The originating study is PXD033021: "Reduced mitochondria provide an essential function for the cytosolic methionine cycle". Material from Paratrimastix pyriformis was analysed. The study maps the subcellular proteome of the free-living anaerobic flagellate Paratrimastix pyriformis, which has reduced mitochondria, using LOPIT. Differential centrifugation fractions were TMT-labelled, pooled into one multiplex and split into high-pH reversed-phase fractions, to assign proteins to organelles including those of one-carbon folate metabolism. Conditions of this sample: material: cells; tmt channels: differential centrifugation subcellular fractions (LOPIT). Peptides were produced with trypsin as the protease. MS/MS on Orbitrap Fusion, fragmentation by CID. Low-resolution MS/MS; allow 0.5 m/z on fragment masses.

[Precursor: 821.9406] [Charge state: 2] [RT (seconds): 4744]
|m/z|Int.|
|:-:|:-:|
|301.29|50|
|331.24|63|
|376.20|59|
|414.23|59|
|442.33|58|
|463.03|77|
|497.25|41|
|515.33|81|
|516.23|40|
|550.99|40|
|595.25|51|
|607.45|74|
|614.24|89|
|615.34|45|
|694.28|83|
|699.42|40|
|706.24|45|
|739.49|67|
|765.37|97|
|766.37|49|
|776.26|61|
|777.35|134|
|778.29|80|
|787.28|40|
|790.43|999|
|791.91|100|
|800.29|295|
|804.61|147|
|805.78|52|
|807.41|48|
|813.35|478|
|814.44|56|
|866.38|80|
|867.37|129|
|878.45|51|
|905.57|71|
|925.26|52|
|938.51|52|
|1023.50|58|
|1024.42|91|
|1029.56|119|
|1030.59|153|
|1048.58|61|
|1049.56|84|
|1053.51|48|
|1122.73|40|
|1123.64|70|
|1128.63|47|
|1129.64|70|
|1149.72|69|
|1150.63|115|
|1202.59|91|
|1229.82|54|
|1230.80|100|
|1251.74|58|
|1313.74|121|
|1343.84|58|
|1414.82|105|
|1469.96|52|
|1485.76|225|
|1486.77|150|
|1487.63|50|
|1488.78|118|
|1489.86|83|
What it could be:
  (+229.16)-TYTGSQGVVQFAR (confidence 0.99)
Modified residues: a TMT 6/10/11-plex tag on the N-terminus | Error: -0.7 ppm | Explained intensity: 19% | Cleavages seen: 7 of 12 | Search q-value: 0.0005 | From protein: Uncharacterized protein (PAPYR_8756, A0ABQ8U9X7) | Position in protein: 22-34 | Protein's organism: Paratrimastix pyriformis | Measured neutral mass: 1641.867 Da | Order not fixed by the main ion series: G4-S5, G7-V8, Q10-R13
Peak labels: b1 (331.24) | y3-NH3 (376.20) | b3 (595.25) | b5 (739.49) | prec-H2O++ (813.35) | b6 (867.37) | b8 (1023.50) | y10-H2O (1030.59) | y10 (1048.58) | b9 (1122.73) | y11 (1149.72)